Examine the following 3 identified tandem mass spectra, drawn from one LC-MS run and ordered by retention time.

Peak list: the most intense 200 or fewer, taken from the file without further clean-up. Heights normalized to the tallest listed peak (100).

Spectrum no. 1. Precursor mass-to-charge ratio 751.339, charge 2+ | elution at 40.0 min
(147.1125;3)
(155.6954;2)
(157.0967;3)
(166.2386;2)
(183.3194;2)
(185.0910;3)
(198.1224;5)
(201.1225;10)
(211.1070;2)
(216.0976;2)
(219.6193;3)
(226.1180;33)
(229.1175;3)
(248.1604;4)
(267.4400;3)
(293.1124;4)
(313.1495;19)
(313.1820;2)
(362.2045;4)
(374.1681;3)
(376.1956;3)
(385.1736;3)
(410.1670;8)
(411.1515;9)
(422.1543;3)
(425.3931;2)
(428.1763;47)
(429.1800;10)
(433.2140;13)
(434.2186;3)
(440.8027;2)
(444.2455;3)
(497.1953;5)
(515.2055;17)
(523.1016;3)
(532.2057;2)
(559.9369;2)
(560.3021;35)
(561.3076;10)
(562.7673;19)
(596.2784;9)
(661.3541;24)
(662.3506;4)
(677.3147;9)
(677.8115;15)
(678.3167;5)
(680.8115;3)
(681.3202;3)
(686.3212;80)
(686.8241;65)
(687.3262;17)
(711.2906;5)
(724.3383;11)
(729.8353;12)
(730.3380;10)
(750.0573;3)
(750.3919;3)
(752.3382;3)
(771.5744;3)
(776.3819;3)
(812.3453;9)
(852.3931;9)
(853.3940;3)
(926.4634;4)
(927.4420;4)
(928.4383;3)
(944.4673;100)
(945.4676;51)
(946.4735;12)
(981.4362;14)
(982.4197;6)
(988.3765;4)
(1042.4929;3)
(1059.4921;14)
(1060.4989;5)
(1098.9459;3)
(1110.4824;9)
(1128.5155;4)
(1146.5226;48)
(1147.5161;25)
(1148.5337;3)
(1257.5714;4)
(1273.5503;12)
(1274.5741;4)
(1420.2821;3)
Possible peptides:
* [+43.0058]-SPQSDPADTPTNTK	0.99
Elemental formula: C60H96N18O27
Protein: Proliferation marker protein Ki-67 (MKI67, P46013)
Organism: Homo sapiens
What each peak is: y1 at 147.1125, internal PQ-28 at 198.1224, internal QS at 216.0976, internal PQ at 226.1180, y2 at 248.1604, internal PQS at 313.1495, y3 at 362.2045, internal PADT at 385.1736, internal PQSD at 428.1763, internal PQSD+i at 429.1800, y5 at 560.3021, y5+i at 561.3076, y6 at 661.3541, y13-18(2+) at 677.3147, y13-17(2+) at 677.8115, y13-17(2+)+i at 678.3167, y13(2+) at 686.3212, y13(2+)+i at 686.8241, y13(2+)+2i at 687.3262, y7 at 776.3819, y9-18 at 926.4634, y9-17 at 927.4420, y9-17+i at 928.4383, y9 at 944.4673, y9+i at 945.4676, y9+2i at 946.4735, y10 at 1059.4921, y10+i at 1060.4989, y11-18 at 1128.5155, y11 at 1146.5226, y11+i at 1147.5161, y12 at 1274.5741

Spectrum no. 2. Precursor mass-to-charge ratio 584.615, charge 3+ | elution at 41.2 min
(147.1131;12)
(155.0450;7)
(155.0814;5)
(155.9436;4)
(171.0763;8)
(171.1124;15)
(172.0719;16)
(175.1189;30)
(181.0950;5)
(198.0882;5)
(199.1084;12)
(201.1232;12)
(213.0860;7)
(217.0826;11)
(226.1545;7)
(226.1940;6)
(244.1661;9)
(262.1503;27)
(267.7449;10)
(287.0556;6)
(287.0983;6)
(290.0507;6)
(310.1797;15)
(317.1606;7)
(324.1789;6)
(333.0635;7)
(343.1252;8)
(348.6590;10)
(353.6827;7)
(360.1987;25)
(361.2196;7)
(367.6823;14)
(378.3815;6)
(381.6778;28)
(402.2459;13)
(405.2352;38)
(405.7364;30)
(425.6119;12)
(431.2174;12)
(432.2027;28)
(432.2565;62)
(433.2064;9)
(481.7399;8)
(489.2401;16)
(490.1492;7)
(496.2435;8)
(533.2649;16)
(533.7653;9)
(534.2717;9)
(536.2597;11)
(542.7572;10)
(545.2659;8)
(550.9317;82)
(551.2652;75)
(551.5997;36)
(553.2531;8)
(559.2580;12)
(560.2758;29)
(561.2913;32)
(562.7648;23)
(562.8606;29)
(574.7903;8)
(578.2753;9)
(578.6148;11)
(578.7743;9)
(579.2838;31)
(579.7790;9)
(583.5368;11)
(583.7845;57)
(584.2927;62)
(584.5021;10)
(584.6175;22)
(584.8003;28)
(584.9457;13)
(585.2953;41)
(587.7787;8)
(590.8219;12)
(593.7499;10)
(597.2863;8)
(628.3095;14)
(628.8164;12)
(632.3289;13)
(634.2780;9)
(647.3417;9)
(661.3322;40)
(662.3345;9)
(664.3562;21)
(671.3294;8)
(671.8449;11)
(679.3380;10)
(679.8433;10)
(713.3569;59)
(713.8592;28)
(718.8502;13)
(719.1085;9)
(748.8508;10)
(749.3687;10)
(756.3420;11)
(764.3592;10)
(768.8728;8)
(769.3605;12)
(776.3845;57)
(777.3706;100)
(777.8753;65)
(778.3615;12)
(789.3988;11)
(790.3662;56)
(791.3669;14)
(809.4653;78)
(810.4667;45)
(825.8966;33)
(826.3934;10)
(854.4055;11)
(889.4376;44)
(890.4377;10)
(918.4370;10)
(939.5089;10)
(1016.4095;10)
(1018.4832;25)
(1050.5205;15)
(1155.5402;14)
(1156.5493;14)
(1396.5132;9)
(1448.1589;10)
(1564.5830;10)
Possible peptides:
* TPGNNLHEVETAQ[+0.9840]GQR	0.98
Elemental formula: C71H114N24O28
Protein: Probable RNA-binding protein EIF1AD (EIF1AD, Q8N9N8)
Organism: Homo sapiens
What each peak is: a2 at 171.1124, y1 at 175.1189, b2-18 at 181.0950, b2 at 199.1084, y3 at 360.1987, b7(2+) at 367.6823, b8(2+) at 432.2027, b9(2+) at 481.7399, y4 at 489.2401, y15(3+) at 550.9317, y15(3+)+i at 551.2652, y15(3+)+2i at 551.5997, y5 at 560.2758, y10(2+) at 578.2753, prec-18(3+) at 578.6148, y10(2+)+i at 578.7743, b6-18 at 579.2838, prec(3+) at 584.6175, b11-18(2+) at 587.7787, y6 at 661.3322, y6+i at 662.3345, y13(2+) at 748.8508, y14(2+) at 777.3706, y14(2+)+i at 777.8753, y7 at 790.3662, y7+i at 791.3669, y15(2+) at 825.8966, y15(2+)+i at 826.3934, y8 at 889.4376, y8+i at 890.4377, y9 at 1018.4832, y10 at 1155.5402, y10+i at 1156.5493

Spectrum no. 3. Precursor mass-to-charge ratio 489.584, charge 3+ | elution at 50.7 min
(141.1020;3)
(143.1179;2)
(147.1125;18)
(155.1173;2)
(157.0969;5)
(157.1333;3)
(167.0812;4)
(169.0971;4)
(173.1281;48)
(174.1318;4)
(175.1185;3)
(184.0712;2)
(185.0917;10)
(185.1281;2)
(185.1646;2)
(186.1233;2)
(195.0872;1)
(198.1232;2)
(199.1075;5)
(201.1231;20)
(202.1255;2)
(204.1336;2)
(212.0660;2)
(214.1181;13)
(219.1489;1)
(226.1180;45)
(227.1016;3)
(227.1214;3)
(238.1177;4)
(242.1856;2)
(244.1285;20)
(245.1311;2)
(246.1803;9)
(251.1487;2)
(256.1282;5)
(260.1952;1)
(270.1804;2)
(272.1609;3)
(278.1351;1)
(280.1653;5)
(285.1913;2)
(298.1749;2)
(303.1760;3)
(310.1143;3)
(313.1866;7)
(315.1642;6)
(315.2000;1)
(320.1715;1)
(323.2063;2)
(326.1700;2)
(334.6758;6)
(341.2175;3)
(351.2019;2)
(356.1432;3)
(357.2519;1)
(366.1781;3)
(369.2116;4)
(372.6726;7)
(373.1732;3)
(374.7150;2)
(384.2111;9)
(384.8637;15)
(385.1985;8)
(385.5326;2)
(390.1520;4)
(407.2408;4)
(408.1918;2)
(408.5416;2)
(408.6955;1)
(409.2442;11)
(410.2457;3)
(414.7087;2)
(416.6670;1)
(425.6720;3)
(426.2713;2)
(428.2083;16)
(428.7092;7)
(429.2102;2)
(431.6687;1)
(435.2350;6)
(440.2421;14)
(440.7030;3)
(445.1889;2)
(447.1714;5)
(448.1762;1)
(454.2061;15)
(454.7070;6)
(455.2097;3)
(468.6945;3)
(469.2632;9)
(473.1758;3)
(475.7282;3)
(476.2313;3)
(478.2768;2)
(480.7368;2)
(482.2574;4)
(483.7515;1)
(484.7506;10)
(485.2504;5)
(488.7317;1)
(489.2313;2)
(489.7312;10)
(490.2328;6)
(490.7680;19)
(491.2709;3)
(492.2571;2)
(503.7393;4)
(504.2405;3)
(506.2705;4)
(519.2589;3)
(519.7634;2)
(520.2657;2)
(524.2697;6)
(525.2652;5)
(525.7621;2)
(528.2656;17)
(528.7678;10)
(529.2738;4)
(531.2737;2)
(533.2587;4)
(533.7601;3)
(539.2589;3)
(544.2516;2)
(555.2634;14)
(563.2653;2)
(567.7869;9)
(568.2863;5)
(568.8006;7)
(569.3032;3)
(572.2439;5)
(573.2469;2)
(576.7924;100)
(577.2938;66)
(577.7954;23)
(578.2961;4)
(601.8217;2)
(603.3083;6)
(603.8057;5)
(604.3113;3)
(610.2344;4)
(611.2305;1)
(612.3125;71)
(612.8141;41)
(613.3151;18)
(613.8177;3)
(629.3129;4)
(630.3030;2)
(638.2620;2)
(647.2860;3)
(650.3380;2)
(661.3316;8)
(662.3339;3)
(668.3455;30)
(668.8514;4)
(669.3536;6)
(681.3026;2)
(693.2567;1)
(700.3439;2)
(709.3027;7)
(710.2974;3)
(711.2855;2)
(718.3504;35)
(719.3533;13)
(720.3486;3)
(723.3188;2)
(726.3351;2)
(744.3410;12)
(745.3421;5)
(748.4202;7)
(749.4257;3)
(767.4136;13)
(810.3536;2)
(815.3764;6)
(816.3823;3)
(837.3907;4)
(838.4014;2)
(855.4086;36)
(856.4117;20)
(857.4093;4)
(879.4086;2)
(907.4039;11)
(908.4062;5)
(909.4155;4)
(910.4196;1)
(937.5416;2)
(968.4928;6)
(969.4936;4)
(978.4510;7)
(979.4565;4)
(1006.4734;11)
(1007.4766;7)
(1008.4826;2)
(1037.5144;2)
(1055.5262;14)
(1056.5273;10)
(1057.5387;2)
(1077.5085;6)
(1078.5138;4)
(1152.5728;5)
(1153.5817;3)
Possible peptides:
* [+43.0058]-SLAPSIHGHDYVK	0.99
Elemental formula: C65H99N19O20
Protein: DNA replication licensing factor MCM3 (MCM3, P25205)
Organism: Homo sapiens
What each peak is: internal AP-28 at 141.1020, y1 at 147.1125, internal PS-28 at 157.0969, internal LA-28 at 157.1333, internal PS-18 at 167.0812, internal AP at 169.0971, internal SI-28 at 173.1281, internal SI-28+i at 174.1318, internal PS at 185.0917, internal LA at 185.1281, internal HG at 195.0872, internal SI at 201.1231, internal SI+i at 202.1255, b2-18 at 226.1180, b2-18+i at 227.1214, internal APS-18 at 238.1177, b2 at 244.1285, b2+i at 245.1311, y2 at 246.1803, internal IH at 251.1487, internal APS at 256.1282, internal PSI-18 at 280.1653, internal PSI at 298.1749, internal GHD at 310.1143, b3 at 315.1642, internal LAPS at 369.2116, y10(3+) at 384.8637, y10(3+)+i at 385.1985, y10(3+)+2i at 385.5326, y11(3+) at 408.5416, y3 at 409.2442, y3+i at 410.2457, y7(2+) at 428.2083, y7(2+)+i at 428.7092, y7(2+)+2i at 429.2102, internal PSIH at 435.2350, internal HGHD at 447.1714, internal HGHD+i at 448.1762, internal GHDY at 473.1758, y8(2+) at 484.7506, y8(2+)+i at 485.2504, internal PSIHG at 492.2571, y9-18(2+) at 519.2589, y9-18(2+)+i at 519.7634, y9-18(2+)+2i at 520.2657, y4 at 524.2697, y9(2+) at 528.2656, y9(2+)+i at 528.7678, y9(2+)+2i at 529.2738, y10-18(2+) at 567.7869, y10-18(2+)+i at 568.2863, y10(2+) at 576.7924, y10(2+)+i at 577.2938, y10(2+)+2i at 577.7954, y10(2+)+3i at 578.2961, y11-18(2+) at 603.3083, y11-18(2+)+i at 603.8057, y11-18(2+)+2i at 604.3113, y11(2+) at 612.3125, y11(2+)+i at 612.8141, y11(2+)+2i at 613.3151, y11(2+)+3i at 613.8177, internal PSIHGH at 629.3129, y5 at 661.3316, y5+i at 662.3339, y6-18 at 700.3439, y6 at 718.3504, y6+i at 719.3533, y7-18 at 837.3907, y7-18+i at 838.4014, y7 at 855.4086, y7+i at 856.4117, y7+2i at 857.4093, y8 at 968.4928, y8+i at 969.4936, y9-18 at 1037.5144, y9 at 1055.5262, y9+i at 1056.5273, y9+2i at 1057.5387, y10 at 1152.5728, y10+i at 1153.5817

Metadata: The sample analysed here came from Homo sapiens. Experimental condition: strain: NB4; material: cells; medium: RPMI-1640; method: label-free nanoLC-MS/MS, Q Exactive, Top10 HCD. enzyme=trypsin. Method used for fragmentation: HCD.